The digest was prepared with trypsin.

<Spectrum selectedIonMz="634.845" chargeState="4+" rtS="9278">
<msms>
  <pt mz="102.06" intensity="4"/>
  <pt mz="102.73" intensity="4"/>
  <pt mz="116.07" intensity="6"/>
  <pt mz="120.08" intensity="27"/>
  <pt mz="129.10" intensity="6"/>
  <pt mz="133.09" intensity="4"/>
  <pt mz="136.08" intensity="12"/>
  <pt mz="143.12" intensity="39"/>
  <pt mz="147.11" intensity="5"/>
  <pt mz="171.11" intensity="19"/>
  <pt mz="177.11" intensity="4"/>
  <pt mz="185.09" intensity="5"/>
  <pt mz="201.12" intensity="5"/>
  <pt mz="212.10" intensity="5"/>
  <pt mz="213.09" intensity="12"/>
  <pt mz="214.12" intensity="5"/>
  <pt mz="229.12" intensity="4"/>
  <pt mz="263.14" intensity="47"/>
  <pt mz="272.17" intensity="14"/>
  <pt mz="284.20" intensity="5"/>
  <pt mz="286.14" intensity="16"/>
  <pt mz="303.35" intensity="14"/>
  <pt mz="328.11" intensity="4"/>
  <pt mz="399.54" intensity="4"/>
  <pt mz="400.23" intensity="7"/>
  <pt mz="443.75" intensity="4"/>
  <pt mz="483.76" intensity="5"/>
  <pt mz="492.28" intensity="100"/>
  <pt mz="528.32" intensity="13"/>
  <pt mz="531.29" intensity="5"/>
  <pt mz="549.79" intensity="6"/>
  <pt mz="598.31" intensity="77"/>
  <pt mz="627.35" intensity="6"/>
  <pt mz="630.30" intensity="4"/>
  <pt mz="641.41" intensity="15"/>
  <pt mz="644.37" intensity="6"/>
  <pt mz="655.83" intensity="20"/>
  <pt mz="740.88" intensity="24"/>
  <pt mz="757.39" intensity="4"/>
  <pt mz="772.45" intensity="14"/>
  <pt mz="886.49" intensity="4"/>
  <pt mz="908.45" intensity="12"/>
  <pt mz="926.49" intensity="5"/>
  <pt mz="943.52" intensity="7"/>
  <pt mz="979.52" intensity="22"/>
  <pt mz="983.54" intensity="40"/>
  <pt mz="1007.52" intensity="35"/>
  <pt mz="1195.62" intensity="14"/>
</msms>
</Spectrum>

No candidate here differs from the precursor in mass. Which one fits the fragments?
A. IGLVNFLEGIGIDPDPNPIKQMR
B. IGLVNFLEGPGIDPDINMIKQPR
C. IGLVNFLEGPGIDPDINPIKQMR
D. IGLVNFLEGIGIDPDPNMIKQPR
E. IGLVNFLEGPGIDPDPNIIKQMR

Which one? D, IGLVNFLEGIGIDPDPNMIKQPR. b and y ions matched to peaks: 14 for A, 11 for B, 7 for C, 18 for D and 5 for E.

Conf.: firm, 99%
Peak labels:
492.28  y8++
598.31  y10++
983.54  y8
143.12  a2
120.08  immonium F
740.88  y13++
655.83  y11++
171.11  b2
286.14  int. GID
641.41  y5
772.45  y6
1195.62  y10
272.17  y2
528.32  y4
213.09  int. DP
943.52  b9
400.23  y3
627.35  b6-NH3
644.37  b6
549.79  y9++
212.10  int. PN
185.09  int. DP-CO
284.20  b3
201.12  int. ID-CO
214.12  int. VN
483.76  y8-NH3++
926.49  b9-NH3
102.06  immonium E
328.11  int. DPD
886.49  b8
229.12  int. ID
443.75  y7++